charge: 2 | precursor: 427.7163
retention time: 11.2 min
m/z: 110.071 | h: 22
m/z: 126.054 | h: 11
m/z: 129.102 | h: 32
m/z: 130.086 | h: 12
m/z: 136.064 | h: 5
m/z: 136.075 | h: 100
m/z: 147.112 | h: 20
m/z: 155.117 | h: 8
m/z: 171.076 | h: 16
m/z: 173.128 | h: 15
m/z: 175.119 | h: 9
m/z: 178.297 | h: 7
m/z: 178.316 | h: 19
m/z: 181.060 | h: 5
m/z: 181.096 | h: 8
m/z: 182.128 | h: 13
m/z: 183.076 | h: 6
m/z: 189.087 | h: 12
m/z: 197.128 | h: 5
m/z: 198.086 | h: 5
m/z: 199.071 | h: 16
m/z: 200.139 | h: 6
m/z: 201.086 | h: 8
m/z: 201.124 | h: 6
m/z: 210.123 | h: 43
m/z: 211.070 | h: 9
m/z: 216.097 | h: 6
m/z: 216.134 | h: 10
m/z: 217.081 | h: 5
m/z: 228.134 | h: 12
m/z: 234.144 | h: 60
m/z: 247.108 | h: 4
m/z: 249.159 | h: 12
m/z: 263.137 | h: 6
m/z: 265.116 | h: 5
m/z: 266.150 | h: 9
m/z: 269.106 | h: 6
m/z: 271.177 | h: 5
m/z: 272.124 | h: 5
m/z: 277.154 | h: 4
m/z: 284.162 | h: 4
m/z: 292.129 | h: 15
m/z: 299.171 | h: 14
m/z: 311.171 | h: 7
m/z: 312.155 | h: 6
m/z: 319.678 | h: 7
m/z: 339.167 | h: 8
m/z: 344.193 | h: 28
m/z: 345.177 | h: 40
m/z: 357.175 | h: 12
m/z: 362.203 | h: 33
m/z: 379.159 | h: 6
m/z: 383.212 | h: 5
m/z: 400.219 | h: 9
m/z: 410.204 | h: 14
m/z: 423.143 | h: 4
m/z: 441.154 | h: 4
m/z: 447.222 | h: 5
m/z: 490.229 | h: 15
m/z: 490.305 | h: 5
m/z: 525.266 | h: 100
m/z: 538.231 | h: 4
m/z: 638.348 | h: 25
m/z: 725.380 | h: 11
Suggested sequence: ESLYQSK - very high, 99%
Mods: none | Chemical formula: C37H59N9O14 | Calculated monoisotopic mass: 853.4181 Da | Error: -0.1 ppm | Matched intensity: 63% | Bonds covered: 6 of 6 | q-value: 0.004 | Protein: Keratin, type II cytoskeletal 1 (KRT1, P04264) | Protein's organism: Homo sapiens | Precursor neutral mass: 853.418 Da | Peptide ends: one end was not made by the enzyme | Residues whose order the peaks leave open: none
Annotation:
  147.112 y1
  234.144 y2
  362.203 y3
  525.266 y4
  263.137 y4^2
  638.348 y5
  319.678 y5^2
  725.380 y6
  217.081 b2
  129.102 y1-H2O
  130.086 y1-NH3
  216.134 y2-H2O
  344.193 y3-H2O
  345.177 y3-NH3
  199.071 b2-H2O
  312.155 b3-H2O
  189.087 a2
  173.128 internal SL-CO
  198.086 internal QS-H2O
  201.124 internal SL
  216.097 internal QS
  249.159 internal LY-CO
  277.154 internal LY
  292.129 internal YQ
  379.159 internal YQS
  136.075 immonium Y

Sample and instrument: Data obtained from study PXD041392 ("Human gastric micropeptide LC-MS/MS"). organism=Homo sapiens. Tissue or cells lysed in urea/thiourea/CHAPS buffer, sequential ultrafiltration (30, 10, 3 kDa); 3–10 kDa and <3 kDa fractions trypsin digested; nano C18 LC, data-dependent MS/MS on Orbitrap, Mascot search against ORF library. The sample: material: cells; strain: AGS gastric cancer cell line; extract: 3-10 kDa ultrafiltration fraction. The sample was digested using trypsin. Precursors were fragmented using HCD; instrument: Orbitrap Fusion Lumos.